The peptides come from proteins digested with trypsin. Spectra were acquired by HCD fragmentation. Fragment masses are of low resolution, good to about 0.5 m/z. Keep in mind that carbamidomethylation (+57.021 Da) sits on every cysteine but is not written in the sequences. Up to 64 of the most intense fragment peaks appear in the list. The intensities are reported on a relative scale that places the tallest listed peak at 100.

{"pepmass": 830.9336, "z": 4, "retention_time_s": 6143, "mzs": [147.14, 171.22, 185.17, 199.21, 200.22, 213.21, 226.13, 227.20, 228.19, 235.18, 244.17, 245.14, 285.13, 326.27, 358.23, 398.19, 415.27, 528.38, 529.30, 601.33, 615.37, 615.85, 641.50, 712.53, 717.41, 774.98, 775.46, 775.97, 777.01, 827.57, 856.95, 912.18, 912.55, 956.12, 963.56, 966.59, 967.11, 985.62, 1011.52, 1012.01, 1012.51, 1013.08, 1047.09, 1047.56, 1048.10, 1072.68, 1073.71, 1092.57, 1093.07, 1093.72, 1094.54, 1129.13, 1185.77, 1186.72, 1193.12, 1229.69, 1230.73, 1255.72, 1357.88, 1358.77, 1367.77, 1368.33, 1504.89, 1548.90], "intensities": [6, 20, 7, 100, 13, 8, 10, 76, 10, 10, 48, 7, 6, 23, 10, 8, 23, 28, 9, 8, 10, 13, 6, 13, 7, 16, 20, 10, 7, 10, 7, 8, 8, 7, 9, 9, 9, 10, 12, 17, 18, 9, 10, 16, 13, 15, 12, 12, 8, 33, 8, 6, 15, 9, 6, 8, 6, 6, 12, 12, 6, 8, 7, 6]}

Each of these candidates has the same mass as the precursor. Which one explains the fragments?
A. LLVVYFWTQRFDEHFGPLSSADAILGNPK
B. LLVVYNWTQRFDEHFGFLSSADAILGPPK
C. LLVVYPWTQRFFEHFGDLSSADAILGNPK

Option C, LLVVYPWTQRFFEHFGDLSSADAILGNPK. Matched b and y ions by option: 15 for A, 12 for B and 19 for C.

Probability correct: 0.99
Peak annotations: y1 (147.14); a2 (199.21); b4 2+ (213.21); y2-H2O (226.13); b2 (227.20); y2 (244.17); b3 (326.27); y3 (358.23); y4-NH3 (398.19); y4 (415.27); y5 (528.38); y5 isotope (529.30); y6 (641.50); y7 (712.53); y8 (827.57); y24 3+ (912.18); y25 3+ (966.59); y10 (985.62); b16 2+ (1011.52); y11 or a9 (1072.68); y12 (1185.77); y12 isotope (1186.72); y14 (1357.88); y15 (1504.89)